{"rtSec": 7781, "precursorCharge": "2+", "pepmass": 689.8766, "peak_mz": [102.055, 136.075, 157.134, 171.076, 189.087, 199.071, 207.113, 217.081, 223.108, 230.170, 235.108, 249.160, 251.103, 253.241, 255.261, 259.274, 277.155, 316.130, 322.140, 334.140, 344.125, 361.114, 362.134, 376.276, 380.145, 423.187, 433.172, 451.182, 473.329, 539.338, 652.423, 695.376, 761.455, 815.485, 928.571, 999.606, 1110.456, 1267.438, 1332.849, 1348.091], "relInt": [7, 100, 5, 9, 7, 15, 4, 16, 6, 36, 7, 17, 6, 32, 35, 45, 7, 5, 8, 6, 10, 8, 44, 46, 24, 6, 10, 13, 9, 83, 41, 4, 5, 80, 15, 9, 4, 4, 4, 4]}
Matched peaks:
102.055: a1
136.075: Imm-Y
189.087: a2
199.071: b2-H2O
207.113: YA-CO internal
217.081: b2
223.108: SY-CO internal
230.170: intact tag
235.108: YA internal
249.160: IY-CO internal
251.103: SY internal
277.155: IY internal
322.140: SYA internal
362.134: b3-H2O
376.276: y1
380.145: b3
423.187: a4
433.172: b4-H2O
451.182: b4
539.338: y2
652.423: y3
815.485: y4
928.571: y5
999.606: y6
Candidates:
1. ESYAIYIYK[+229.1629], probability 0.99
Mods: a TMT 6/10/11-plex tag on K9 | Formula: C64[13C]4H100N11[15N]O18 | Precursor mass error: +0.2 ppm | Bond coverage: 7 of 8 | Protein: Histone H2B (H2B, Q6WV85) | Position in protein: 34-42 | Precursor neutral mass: 1377.739 Da | Order not shown by the fragments: E1-S2

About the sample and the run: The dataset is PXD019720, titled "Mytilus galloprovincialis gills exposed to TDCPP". The analysed material came from Mytilus galloprovincialis. Recorded for this sample: run type: fraction series; material: gills; mixed conditions: control, solvent control (acetone) and TDCPP 10 µg/L at 7 and 28 days; extract: high pH reversed-phase peptide fraction; fraction: fraction 3. The sample was digested using trypsin. Recorded on LTQ Orbitrap Elite.